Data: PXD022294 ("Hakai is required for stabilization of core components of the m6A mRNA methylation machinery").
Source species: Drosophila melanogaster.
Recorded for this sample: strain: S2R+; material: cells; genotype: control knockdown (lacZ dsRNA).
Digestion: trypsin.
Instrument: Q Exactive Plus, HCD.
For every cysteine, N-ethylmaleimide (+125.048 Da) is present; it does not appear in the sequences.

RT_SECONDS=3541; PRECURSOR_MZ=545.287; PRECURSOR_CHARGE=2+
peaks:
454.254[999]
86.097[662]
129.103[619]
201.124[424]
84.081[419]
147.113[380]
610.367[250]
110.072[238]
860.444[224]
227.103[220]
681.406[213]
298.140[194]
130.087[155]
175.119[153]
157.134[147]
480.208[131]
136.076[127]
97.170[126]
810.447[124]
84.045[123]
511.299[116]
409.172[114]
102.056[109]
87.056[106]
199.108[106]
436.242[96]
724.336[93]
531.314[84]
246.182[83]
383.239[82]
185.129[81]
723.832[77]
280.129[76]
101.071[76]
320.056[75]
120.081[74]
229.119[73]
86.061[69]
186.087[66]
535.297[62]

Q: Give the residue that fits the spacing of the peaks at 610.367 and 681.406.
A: A residue mass of 71.037, that of alanine (A), matches the observed gap of 71.039.

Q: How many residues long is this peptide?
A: 10 residues in total.

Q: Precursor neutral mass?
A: With 1.00728 as the proton mass, (m/z − 1.00728) × 2 = 1088.559 Da.

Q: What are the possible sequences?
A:
1. [Gln->pyro-Glu]-QAPEAVQHVK, 99%

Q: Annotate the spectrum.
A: 84.05 [a1] | 84.08 [Imm-K-NH3] | 101.07 [Imm-Q] | 102.06 [Imm-E] | 110.07 [Imm-H] | 129.10 [y1-H2O] | 130.09 [y1-NH3] | 147.11 [y1] | 199.11 [int(PE-CO)] | 227.10 [int(PE)] | 246.18 [y2] | 280.13 [b3] | 298.14 [int(APE)] | 383.24 [y3] | 409.17 [b4] | 454.25 [y8++] | 480.21 [b5] | 511.30 [y4] | 610.37 [y5] | 681.41 [y6] | 810.45 [y7]

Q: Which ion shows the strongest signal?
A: The ion observed at m/z 454.254 is y8++. It represents the last 8 residues (PEAVQHVK), charge 2+.

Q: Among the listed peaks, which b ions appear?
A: b3, b4 and b5.

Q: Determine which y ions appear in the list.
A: y1, y2, y3, y4, y5, y6, y7 and y8.